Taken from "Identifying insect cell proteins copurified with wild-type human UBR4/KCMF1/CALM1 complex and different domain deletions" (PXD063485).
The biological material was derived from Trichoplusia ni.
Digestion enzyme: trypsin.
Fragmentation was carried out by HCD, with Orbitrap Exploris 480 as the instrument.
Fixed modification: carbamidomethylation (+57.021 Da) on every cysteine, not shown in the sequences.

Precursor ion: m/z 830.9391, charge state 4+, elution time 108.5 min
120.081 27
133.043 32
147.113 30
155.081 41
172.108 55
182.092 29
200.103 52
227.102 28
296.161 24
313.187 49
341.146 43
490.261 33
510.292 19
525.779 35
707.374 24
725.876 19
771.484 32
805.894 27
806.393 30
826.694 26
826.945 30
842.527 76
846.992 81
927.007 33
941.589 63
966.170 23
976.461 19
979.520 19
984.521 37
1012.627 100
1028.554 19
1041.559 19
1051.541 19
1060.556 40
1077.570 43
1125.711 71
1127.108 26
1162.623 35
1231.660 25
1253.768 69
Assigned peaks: 147.113 (y1), 771.484 (y6), 842.527 (y7), 941.589 (y8), 1012.627 (y9), 1125.711 (y10), 1253.768 (y11), 846.992 (y15 2+), 927.007 (y16 2+), 984.521 (y17 2+), 1077.570 (y19 2+), 1127.108 (y20 2+), 1162.623 (y21 2+), 200.103 (b2), 313.187 (b3), 182.092 (b2-H2O), 296.161 (b3-NH3), 510.292 (b5-NH3), 979.520 (b8-H2O), 490.261 (b8-H2O 2+), 1051.541 (b9-NH3), 525.779 (b9-H2O 2+), 725.876 (b13-H2O 2+), 805.894 (b14-H2O 2+), 976.461 (b17-NH3 2+), 172.108 (a2), 826.694 (prec-NH3 4+), 227.102 (PE internal), 341.146 (PEN internal), 120.081 (immonium F), 133.043 (immonium C(cam)), 806.393 (b14-H2O 2+ 13C), 826.945 (prec-NH3 4+ 13C)
Best candidate: QALLTFWHAVSVDCPENVQLAVANQRLIK
Posterior probability: 90%
Modified residues: only the fixed ones
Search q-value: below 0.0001
Source protein: ubiquitinyl hydrolase 1 (LOC113498786, A0A7E5W283)
Taxon: Trichoplusia ni
Neutral mass: 3319.727 Da
Residues the ladder does not order: Q1-A2, L4-H8, S11-V12, P15-V18, N24-I28